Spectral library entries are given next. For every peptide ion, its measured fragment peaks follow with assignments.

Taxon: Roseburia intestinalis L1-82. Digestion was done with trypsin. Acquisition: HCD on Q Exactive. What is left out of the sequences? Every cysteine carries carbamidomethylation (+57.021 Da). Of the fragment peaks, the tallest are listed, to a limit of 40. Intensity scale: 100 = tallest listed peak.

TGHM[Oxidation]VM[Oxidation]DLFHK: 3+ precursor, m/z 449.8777
* 659.3505 ... 12 y_5
* 604.3033 ... 10
* 544.3235 ... 7 y_4
* 542.2390 ... 13 b_5
* 443.1701 ... 11 b_4
* 431.2392 ... 17 y_3
* 386.7323 ... 10
* 381.1827 ... 6
* 363.0224 ... 35
* 361.0248 ... 30
* 331.2084 ... 7
* 316.0957 ... 8
* 313.1414 ... 8
* 296.1356 ... 12 b_3
* 285.1342 ... 23 internal-FH
* 284.1714 ... 22 y_2
* 267.1160 ... 8
* 266.1610 ... 15 y_2-H2O
* 257.6255 ... 23
* 227.0397 ... 6
* 225.6261 ... 6
* 223.0634 ... 6
* 221.1030 ... 7
* 195.0874 ... 12 internal-GH
* 185.0919 ... 9
* 175.1188 ... 9
* 169.0522 ... 7
* 167.0924 ... 7 internal-GH-CO
* 159.0761 ... 10 b_2
* 156.0766 ... 13
* 147.1126 ... 33 y_1
* 136.0755 ... 16
* 131.0815 ... 8 a_2
* 130.0862 ... 24 y_1-NH3
* 129.1022 ... 53 y_1-H2O
* 120.0809 ... 43 immonium F
* 115.0868 ... 8
* 110.0714 ... 100 immonium H
* 102.0553 ... 12
* 98.9844 ... 9
Probability correct: 0.99